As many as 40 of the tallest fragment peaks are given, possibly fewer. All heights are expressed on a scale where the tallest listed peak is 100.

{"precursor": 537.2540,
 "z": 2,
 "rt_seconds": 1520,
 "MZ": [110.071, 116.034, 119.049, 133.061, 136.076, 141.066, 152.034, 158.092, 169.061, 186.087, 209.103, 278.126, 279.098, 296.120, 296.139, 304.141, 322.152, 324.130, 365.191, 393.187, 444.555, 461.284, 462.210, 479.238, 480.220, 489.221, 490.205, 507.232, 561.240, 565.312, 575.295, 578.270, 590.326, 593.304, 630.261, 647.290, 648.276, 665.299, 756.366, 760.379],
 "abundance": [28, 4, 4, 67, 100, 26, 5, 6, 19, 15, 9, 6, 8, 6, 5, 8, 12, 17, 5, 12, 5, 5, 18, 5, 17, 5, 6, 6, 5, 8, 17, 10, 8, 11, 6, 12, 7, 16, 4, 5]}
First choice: ANPSHASLYN (99%)
Elemental formula: C46H68N14O16; Calculated mass: 1072.4938 Da; Cleavages seen: 5 of 9; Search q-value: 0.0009; Termini: one end was not made by the enzyme; Stretches of unproven order: A1-N2, P3-H5, L8-Y9
Fragment matches: 133.061 y1, 186.087 b2, 507.232 b5, 578.270 b6, 665.299 b7, 116.034 y1-17, 279.098 y2-17, 169.061 b2-17, 489.221 b5-18, 490.205 b5-17, 561.240 b6-17, 647.290 b7-18, 648.276 b7-17, 760.379 b8-18, 158.092 a2, 479.238 a5, 209.103 HA internal, 304.141 PSH-18 internal, 322.152 PSH internal, 393.187 PSHA internal, 480.220 PSHAS internal, 593.304 PSHASL internal, 110.071 Imm-H, 136.076 Imm-Y

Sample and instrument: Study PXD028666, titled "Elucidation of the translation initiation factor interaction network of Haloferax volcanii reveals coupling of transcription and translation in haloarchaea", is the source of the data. The material is from Haloferax volcanii. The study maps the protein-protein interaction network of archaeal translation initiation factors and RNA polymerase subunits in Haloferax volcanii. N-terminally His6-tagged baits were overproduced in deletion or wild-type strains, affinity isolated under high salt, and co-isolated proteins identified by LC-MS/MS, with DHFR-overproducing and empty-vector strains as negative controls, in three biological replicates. Conditions of this sample: material: cytoplasmic extract, nickel affinity eluate; extract: His6-tag co-affinity isolation, tryptic digest. Digestion enzyme: trypsin. Spectra from LTQ Orbitrap Velos, fragmentation method HCD.